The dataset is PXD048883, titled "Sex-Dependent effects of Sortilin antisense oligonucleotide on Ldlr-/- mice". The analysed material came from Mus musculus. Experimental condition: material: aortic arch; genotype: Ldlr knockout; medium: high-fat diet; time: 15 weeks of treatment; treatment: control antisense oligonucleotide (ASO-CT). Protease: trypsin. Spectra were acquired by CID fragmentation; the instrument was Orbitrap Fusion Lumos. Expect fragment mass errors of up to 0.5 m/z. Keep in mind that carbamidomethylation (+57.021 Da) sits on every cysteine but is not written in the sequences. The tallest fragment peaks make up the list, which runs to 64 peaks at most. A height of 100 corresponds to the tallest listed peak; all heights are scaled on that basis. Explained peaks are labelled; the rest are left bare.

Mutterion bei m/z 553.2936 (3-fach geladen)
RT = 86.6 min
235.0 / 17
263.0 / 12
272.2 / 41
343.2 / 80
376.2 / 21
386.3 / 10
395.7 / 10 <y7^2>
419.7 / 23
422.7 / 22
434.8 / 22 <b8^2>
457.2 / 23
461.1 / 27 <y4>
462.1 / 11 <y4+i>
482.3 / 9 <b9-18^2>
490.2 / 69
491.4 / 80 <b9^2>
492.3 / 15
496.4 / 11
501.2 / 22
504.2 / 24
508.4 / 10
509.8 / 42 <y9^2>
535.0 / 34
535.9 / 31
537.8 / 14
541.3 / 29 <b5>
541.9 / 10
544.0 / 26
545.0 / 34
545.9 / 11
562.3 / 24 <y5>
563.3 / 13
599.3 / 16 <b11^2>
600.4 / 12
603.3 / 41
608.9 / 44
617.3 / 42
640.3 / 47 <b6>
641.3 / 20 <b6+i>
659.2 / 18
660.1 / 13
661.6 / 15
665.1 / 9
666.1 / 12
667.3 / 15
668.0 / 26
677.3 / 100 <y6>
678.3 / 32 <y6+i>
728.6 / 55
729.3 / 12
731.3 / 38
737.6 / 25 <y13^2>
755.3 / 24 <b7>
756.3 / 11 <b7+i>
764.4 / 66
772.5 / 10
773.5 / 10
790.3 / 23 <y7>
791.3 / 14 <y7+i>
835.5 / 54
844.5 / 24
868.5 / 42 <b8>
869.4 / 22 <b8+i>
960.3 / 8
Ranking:
#1 ALQDLVDLLDTGQEK, 0.99
Chemical formula: C71H120N18O27 | Calculated mass: 1656.8570 Da | Mass error: +1.2 ppm | Organism: Mus musculus | Observed mass: 1656.859 Da | Residues the ladder does not order: A1-L2, Q3-L5, G12-K15